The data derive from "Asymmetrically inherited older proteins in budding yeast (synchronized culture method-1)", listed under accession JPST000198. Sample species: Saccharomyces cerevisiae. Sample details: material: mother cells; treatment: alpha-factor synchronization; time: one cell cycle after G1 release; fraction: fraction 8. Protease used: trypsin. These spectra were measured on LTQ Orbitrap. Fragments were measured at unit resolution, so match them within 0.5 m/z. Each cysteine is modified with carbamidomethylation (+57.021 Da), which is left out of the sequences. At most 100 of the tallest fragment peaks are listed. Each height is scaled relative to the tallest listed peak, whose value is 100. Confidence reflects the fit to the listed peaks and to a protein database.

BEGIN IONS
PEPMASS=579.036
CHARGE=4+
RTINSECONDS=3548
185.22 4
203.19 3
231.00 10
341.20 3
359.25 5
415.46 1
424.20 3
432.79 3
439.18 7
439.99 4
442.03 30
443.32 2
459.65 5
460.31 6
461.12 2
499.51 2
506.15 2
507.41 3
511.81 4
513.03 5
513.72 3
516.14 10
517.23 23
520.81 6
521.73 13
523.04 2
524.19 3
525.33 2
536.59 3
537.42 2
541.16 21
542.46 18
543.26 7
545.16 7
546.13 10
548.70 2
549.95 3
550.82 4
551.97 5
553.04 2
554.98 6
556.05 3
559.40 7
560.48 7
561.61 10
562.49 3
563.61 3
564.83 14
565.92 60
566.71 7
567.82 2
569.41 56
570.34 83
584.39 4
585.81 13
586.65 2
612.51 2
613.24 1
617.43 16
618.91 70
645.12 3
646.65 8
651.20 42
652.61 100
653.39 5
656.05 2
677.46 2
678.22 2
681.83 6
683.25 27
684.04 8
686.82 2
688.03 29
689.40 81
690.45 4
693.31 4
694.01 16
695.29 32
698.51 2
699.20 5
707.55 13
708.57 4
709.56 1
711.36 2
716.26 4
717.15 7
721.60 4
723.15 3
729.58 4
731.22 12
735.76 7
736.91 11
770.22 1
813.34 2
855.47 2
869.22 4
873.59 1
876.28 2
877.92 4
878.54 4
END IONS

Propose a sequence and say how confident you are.
DDQTVESYHIQDGHSVHLVK[+6.0201] (prob. 99%)

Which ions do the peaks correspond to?
b2 at 231.00; b4-H2O or y8++ at 442.03; b5-H2O at 541.16; b14+++ or y14+++ at 542.46; b10-H2O++ or y15+++ at 585.81; y17+++ at 652.61; y18+++ at 695.29

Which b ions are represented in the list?
b2.